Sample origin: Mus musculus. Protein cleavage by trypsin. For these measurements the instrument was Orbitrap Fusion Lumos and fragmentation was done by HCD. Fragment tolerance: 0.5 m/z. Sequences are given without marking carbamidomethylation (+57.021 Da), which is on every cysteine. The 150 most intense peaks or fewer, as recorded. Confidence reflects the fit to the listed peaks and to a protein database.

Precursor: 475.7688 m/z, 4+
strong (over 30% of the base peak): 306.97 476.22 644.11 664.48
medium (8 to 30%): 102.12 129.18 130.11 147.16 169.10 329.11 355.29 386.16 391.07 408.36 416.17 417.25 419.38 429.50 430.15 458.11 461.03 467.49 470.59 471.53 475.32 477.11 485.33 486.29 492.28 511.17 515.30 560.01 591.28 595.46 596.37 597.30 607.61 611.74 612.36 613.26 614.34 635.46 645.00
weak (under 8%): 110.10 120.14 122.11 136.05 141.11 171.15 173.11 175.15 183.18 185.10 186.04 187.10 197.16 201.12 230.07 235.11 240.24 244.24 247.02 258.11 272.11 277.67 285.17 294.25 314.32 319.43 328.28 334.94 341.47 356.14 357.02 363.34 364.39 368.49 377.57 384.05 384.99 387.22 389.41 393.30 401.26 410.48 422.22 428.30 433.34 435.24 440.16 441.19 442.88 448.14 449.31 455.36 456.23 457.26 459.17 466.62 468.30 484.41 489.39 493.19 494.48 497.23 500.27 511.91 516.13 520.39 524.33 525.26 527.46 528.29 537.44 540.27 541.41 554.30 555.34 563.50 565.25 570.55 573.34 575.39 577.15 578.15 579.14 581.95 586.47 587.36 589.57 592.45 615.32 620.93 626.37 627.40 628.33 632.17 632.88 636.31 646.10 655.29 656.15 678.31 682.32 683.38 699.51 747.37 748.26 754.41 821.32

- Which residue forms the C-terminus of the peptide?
  The residue is lysine (K).

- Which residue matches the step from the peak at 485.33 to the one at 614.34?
  It works out to 129.01, which fits glutamate (E) (residue mass 129.04).

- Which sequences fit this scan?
  KTVGVEPAADGKGVVVVM[+15.9949]K
P(correct): 99%

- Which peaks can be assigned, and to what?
  y13²⁺ 644.11; b5 485.33; y11²⁺ 560.01; b6 614.34; y12²⁺ 595.46; y1-H2O 129.18; b15³⁺ 470.59; b4 386.16; y4 492.28; y5 591.28; y1 147.16; y2 294.25; b6 iso1 615.32; y3 393.30; y7 747.37; b2 230.07; y5 iso1 592.45; y3²⁺ 197.16

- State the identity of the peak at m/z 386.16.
  The peak at m/z 386.16 is b4: the first 4 residues (KTVG), charge 1+.

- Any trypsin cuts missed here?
  2 altogether: after K1 and K12.